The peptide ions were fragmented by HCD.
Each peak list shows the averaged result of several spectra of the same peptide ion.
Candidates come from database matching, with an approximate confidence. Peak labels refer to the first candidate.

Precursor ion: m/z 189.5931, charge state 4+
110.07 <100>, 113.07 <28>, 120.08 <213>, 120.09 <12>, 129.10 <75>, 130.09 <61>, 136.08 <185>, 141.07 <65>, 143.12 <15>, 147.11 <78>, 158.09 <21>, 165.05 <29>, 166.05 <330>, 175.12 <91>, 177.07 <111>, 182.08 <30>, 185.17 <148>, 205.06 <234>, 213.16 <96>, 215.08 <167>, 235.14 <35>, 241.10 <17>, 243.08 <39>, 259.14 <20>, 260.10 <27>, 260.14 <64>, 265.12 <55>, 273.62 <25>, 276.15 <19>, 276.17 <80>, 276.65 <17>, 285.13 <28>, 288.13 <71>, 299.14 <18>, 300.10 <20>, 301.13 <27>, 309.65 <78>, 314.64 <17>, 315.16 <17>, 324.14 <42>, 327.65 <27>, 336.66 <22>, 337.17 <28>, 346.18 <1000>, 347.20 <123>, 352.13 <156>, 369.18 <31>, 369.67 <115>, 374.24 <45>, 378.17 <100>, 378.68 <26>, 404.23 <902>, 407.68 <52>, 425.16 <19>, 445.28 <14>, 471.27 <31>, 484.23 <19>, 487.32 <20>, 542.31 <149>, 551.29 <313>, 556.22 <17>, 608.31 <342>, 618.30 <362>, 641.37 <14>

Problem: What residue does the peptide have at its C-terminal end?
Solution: R (arginine).

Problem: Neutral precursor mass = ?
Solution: It is 754.343 Da, since (m/z − 1.00728) × 4 gives that value.

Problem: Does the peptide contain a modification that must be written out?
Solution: Yes, the peptide is modified: oxidation on M1.

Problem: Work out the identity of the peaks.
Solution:
  175.12 y1 +R
  276.17 y2 +T
  347.20 y3 +A
  404.23 y4 +G
  551.29 y5 +F
  608.31 y6 +G
  205.06 b2 +M[+15.9949]G
  352.13 b3 +F
  158.09 y1-NH3
  259.14 y2-NH3
  141.07 b2-CH4SO
  288.13 b3-CH4SO
  177.07 a2
  324.14 a3
  120.08 F immonium

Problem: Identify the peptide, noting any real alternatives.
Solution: M[+15.9949]GFGATR
Confidence: 99%

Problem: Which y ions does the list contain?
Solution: y1, y2, y3, y4, y5 and y6.